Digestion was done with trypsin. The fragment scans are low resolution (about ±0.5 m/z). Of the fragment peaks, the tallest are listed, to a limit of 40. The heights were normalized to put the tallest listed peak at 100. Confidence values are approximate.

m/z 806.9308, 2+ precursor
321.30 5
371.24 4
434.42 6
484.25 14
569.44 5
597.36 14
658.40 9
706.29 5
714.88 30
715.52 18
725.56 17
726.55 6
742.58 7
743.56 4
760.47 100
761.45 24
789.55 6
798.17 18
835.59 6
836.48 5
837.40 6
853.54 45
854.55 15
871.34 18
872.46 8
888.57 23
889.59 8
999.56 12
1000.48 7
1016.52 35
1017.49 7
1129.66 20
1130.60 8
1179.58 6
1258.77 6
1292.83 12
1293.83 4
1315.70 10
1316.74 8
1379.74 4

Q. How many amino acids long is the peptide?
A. 15 amino acid residues.

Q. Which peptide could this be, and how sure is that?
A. LAIGEIQQPNDLSSK
Match confidence: 99%

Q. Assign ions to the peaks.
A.
- y3, 321.30
- y4, 434.42
- b5, 484.25
- a6, 569.44
- b6, 597.36
- y12²⁺, 658.40
- y13²⁺, 714.88
- b7, 725.56
- b7 13C, 726.55
- y7-H2O, 742.58
- y7-H2O 13C, 743.56
- y7, 760.47
- y7 13C, 761.45
- p-H2O²⁺, 798.17
- b8-H2O, 835.59
- b8, 853.54
- b8 13C, 854.55
- y8, 888.57
- y8 13C, 889.59
- y9-NH3, 999.56
- y9-NH3 13C, 1000.48
- y9, 1016.52
- y9 13C, 1017.49
- y10, 1129.66
- y10 13C, 1130.60
- b11, 1179.58
- y11, 1258.77
- b12, 1292.83
- b12 13C, 1293.83
- y12, 1315.70
- y12 13C, 1316.74
- b13, 1379.74